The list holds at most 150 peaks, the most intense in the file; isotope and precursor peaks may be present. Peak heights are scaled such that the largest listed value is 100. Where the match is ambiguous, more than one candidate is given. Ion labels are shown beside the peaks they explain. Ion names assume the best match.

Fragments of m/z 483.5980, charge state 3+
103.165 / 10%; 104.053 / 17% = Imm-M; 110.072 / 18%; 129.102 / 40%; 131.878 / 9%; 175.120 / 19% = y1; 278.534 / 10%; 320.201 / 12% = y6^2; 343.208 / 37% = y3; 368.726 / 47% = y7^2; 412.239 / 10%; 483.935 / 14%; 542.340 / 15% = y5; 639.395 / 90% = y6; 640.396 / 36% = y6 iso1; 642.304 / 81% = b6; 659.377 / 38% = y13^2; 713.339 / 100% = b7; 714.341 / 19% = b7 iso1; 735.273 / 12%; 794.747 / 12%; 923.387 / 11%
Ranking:
#1 MAARPDAPPAKPAR 99%
Modified residues: none
Calculated monoisotopic mass: 1447.7718 Da
Precursor mass error: +0.3 ppm
Explained intensity: 78%
Backbone bonds with an ion: 7 of 13
Protein: Exodeoxyribonuclease 7 large subunit (xseA, A1B9A0)
Protein positions: 494-507
Protein's organism: Paracoccus denitrificans

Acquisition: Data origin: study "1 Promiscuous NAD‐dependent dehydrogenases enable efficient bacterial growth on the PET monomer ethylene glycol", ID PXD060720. The biological source of the sample is Paracoccus denitrificans SD1. Cell pellets lysed in detergent with heat and sonication, reduced (TCEP), alkylated (iodoacetamide), SP3 cleanup and tryptic digest, C18 desalting; nanoLC C18 reversed-phase, Orbitrap, data-independent acquisition. The proteins were cleaved with trypsin. Fragmentation was carried out by HCD, with Orbitrap Exploris 480 as the instrument.